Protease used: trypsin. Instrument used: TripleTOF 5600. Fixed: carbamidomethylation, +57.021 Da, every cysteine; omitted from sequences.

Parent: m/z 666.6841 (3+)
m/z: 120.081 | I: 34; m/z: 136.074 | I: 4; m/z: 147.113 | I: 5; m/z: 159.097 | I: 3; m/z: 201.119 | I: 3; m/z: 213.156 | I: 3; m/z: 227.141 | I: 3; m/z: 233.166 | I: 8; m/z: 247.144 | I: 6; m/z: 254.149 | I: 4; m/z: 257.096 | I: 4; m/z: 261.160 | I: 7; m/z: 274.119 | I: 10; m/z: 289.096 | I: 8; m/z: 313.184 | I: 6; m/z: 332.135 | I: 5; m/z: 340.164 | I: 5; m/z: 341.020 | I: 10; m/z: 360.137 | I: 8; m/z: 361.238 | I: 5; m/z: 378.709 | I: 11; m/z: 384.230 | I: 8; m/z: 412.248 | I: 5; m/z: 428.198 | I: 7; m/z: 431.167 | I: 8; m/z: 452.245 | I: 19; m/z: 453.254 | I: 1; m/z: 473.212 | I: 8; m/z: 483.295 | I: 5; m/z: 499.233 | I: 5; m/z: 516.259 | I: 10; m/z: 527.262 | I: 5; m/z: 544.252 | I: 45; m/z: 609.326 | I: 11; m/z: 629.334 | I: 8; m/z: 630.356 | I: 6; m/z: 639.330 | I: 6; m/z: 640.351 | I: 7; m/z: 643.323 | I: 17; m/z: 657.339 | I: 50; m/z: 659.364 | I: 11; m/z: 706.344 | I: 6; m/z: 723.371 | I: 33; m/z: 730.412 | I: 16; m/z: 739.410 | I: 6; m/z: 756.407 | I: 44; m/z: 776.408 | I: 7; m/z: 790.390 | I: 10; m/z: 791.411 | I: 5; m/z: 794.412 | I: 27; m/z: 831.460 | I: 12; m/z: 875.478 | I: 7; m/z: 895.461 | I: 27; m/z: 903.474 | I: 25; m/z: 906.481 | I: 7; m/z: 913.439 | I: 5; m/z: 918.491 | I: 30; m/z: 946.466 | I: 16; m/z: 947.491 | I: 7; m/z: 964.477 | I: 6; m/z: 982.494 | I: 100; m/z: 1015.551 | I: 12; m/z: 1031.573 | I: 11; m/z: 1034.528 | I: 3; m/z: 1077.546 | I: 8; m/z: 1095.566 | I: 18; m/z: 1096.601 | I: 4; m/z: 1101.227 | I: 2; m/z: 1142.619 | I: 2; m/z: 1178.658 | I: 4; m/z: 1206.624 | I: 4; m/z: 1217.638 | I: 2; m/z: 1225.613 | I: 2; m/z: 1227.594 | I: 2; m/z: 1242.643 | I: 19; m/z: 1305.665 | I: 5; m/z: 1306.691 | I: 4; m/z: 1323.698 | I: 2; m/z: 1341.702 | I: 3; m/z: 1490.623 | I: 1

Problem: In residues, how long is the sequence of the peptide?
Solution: 19 residues long.

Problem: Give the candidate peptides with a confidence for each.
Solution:
1) LCAGAAIVFLSTANTM[+15.9949]TIK [high, 99%]

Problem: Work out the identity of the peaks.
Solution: [(120.081, "immonium F"), (147.113, "y1"), (233.166, "FL-CO internal"), (247.144, "VF internal"), (261.160, "FL internal"), (274.119, "b2"), (289.096, "CAG internal"), (313.184, "GAAI internal"), (361.238, "y3"), (473.212, "b5"), (516.259, "a6"), (544.252, "b6"), (609.326, "y5"), (639.330, "b7-H2O"), (657.339, "b7"), (706.344, "y6-NH3"), (723.371, "y6"), (730.412, "y7-CH4SO"), (756.407, "b8"), (776.408, "y7-H2O"), (794.412, "y7"), (831.460, "y8-CH4SO"), (875.478, "a9"), (895.461, "y8"), (903.474, "b9"), (918.491, "y9-CH4SO"), (964.477, "y9-H2O"), (982.494, "y9"), (1031.573, "y10-CH4SO"), (1077.546, "y10-H2O"), (1095.566, "y10"), (1225.613, "y11-NH3"), (1242.643, "y11"), (1323.698, "y12-H2O"), (1341.702, "y12")]

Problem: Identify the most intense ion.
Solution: The signal at m/z 982.494 corresponds to y9, namely the last 9 residues (STANTMTIK), charge 1+.

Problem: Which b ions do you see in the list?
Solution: b2, b5, b6, b7, b8 and b9.